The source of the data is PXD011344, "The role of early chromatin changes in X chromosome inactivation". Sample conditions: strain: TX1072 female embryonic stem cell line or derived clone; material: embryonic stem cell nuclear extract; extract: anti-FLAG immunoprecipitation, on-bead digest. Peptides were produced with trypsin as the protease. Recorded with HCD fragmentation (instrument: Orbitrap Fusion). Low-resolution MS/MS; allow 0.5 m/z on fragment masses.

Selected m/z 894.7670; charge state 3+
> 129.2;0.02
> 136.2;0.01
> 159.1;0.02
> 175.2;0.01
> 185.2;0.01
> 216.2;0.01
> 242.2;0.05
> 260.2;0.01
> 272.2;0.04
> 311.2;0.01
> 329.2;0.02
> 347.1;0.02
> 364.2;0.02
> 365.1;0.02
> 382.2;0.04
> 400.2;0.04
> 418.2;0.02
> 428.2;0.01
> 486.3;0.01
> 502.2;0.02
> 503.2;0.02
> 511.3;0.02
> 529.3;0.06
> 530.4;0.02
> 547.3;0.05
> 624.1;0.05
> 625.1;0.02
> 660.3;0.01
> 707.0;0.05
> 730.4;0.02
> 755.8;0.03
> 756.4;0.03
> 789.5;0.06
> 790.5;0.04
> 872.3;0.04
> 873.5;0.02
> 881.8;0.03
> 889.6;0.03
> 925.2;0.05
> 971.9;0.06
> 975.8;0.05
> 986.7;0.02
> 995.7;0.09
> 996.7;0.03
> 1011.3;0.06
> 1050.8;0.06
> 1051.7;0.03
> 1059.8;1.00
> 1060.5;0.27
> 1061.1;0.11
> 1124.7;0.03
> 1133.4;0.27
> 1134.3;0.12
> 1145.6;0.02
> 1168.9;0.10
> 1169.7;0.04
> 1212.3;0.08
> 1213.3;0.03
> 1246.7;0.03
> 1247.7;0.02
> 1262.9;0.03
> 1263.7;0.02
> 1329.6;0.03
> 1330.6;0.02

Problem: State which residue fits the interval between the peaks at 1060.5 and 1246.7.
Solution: Difference 186.2, in line with tryptophan (W) (residue mass 186.1).

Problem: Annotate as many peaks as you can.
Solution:
- 789.5: y6+
- 1060.5: y8+
- 1246.7: y9+
- 925.2: y15++
- 975.8: y16++
- 1011.3: y17++
- 1059.8: y18++
- 1133.4: y19++
- 1168.9: y20++
- 1212.3: y21++
- 1262.9: y22++
- 418.2: b5+
- 242.2: b3-H2O+
- 400.2: b5-H2O+
- 547.3: b6-H2O+
- 790.5: y6+ M+1
- 1247.7: y9+ M+1

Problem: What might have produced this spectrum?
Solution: GTTSAFPATSSSEPDWRDFRPLEK - almost certain

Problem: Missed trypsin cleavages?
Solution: 1, after R17.

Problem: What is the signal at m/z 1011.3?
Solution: m/z 1011.3 is y17++: the last 17 residues (ATSSSEPDWRDFRPLEK), charge 2+.